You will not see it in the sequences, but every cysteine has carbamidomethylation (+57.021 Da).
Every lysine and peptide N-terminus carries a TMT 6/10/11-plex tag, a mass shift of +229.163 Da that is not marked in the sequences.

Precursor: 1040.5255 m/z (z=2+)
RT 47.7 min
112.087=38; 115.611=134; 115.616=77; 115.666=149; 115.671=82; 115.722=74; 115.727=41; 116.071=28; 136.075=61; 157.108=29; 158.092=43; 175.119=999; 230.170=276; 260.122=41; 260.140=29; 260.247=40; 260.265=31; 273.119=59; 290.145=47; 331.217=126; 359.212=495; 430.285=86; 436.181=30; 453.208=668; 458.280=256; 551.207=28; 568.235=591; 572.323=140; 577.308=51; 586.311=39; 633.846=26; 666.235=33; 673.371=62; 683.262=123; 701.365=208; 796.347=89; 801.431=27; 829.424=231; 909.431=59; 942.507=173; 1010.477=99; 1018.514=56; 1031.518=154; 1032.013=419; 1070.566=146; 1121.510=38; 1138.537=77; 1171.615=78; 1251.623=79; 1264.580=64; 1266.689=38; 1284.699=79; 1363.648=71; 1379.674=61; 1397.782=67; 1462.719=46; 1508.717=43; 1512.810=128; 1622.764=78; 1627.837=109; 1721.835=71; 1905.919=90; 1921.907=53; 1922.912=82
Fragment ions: y1 = 175.119, y2 = 290.145, y3 = 453.208, y4 = 568.235, y5 = 683.262, y6 = 796.347, y7 = 909.431, y8 = 1010.477, y9 = 1138.537, y10 = 1251.623, y11 = 1379.674, y12 = 1508.717, y13 = 1622.764, y14 = 1721.835, b1 = 359.212, b2 = 458.280, b3 = 572.323, b4 = 701.365, b5 = 829.424, b6 = 942.507, b7 = 1070.566, b8 = 1171.615, b9 = 1284.699, b10 = 1397.782, b11 = 1512.810, b12 = 1627.837, b14 = 1905.919, y1-18 = 157.108, y1-17 = 158.092, y2-17 = 273.119, y3-17 = 436.181, y4-17 = 551.207, y5-17 = 666.235, y9-17 = 1121.510, b9-18 = 1266.689, a1 = 331.217, a2 = 430.285, a4 = 673.371, a5 = 801.431, prec-18(2+) = 1031.518, prec-17(2+) = 1032.013, R-17 immonium = 112.087, Y immonium = 136.075, cleaved tag = 230.170
Candidate sequences:
#1 EVNEQLQTLIDDYDR, probability 0.99
Monoisotopic mass: 2079.0323 Da; Precursor error: +2.0 ppm; Bond coverage: 14 of 14; Protein: DNA-directed RNA polymerase subunit beta (rpoB, A0ABX6NLD5); Protein positions: 1025-1039; Species: Oceanidesulfovibrio marinus; Observed mass: 2079.036 Da

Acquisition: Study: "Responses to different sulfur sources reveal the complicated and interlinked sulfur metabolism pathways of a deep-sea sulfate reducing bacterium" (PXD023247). Species of origin: Oceanidesulfovibrio marinus. Cells lysed by sonication in 8 M urea; reduced, alkylated, trypsin digested; TMT labelled, pooled; high-pH reverse-phase fractionation; nanoLC-MS/MS on Q Exactive Plus, NSI positive mode, data-dependent acquisition. Proteolysis was carried out with trypsin. Peptides were fragmented with HCD and the spectra were recorded on Q Exactive Plus.